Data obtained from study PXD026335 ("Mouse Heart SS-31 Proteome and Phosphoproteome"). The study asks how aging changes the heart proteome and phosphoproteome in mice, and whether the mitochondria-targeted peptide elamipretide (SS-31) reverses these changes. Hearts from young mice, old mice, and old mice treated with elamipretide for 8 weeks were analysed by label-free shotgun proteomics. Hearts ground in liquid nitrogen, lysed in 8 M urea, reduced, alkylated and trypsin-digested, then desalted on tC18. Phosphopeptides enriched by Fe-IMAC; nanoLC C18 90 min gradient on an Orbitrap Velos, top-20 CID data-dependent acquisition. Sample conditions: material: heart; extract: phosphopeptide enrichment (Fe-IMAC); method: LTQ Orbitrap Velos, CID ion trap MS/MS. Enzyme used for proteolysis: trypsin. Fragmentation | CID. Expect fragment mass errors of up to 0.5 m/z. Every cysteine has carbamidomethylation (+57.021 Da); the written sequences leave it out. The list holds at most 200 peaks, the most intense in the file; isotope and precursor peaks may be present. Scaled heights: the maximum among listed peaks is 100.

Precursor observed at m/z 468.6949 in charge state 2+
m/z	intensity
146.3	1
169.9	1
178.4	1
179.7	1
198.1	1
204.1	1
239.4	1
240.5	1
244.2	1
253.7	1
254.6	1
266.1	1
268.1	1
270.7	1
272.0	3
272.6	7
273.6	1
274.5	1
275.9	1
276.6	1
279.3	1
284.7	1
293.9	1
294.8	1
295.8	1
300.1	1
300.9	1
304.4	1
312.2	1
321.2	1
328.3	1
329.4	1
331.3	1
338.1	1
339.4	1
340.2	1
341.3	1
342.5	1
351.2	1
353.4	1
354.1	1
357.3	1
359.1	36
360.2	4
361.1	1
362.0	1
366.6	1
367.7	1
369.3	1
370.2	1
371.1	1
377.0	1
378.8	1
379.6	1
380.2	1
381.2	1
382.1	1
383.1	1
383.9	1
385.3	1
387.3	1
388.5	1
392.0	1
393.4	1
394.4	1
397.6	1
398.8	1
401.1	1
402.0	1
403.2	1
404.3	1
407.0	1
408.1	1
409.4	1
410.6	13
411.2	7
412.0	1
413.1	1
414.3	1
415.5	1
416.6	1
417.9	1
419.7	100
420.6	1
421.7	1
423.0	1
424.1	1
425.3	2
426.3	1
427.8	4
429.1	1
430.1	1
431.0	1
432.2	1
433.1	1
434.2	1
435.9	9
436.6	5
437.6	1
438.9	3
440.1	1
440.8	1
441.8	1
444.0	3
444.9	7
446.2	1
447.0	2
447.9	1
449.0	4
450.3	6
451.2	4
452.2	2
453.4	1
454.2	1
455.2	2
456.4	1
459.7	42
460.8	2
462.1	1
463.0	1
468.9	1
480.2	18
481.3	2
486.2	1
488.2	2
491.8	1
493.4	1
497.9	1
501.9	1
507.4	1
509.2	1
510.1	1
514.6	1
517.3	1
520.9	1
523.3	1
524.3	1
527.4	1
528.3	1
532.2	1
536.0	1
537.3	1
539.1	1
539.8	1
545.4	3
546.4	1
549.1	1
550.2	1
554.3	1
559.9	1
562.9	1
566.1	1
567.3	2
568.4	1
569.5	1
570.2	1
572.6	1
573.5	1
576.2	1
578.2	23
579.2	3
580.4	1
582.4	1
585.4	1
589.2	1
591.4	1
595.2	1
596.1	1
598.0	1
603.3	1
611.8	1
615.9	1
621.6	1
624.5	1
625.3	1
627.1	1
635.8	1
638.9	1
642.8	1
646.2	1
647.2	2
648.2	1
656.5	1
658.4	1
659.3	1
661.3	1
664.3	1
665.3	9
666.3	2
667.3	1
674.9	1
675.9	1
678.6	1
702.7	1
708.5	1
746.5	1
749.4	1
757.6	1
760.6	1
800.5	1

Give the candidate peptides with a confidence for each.
(pyro)-QS(ph)LGESPR
Match confidence: 98%

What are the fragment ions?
{"419.7": "prec-H3PO4 2+", "459.7": "prec-H2O 2+", "359.1": "y3", "578.2": "b5", "480.2": "b5-H3PO4", "665.3": "b6", "449.0": "b4", "360.2": "y3 isotope", "579.2": "b5 isotope", "545.4": "y5", "567.3": "b6-H3PO4", "647.2": "b6-H2O", "488.2": "y4", "666.3": "b6 isotope", "481.3": "b5-H3PO4 isotope", "648.2": "b6-H2O isotope", "568.4": "b6-H3PO4 isotope", "546.4": "y5 isotope"}